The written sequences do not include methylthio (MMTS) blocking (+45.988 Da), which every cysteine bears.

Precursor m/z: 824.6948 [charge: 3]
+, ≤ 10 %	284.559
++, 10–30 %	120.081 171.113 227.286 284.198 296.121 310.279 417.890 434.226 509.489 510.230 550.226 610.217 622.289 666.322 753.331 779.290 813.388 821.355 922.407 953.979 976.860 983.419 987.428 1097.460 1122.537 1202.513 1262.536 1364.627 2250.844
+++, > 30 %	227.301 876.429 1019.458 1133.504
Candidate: MPTEFFTENLENPTEEEATDK
Confidence: probable
Other contenders: -
PTMs: none
Calculated mass: 2471.0686 Da
Matched intensity: 42%
Bond coverage: 9 of 20
Precursor neutral mass: 2471.063 Da
Residues whose order the peaks leave open: M1-F6, T7-E8, A18-K21
Peak annotations: 120.081 [immonium F], 434.226 [y4], 510.230 [y9^2], 622.289 [PTEFF internal], 753.331 [b6], 821.355 [y7], 922.407 [y8], 983.419 [b8], 1019.458 [y9], 1097.460 [b9], 1133.504 [y10], 1262.536 [y11]

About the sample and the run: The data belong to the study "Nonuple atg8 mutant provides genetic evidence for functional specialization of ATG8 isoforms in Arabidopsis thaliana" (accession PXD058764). This sample is of Arabidopsis thaliana origin. Experimental condition: strain: Col-0; material: seedlings, 7-day-old; extract: streptavidin pull-down of biotinylated proteins, on-bead trypsin digest. Enzyme: trypsin. Note that the data were acquired on Orbitrap Exploris 480 with HCD fragmentation.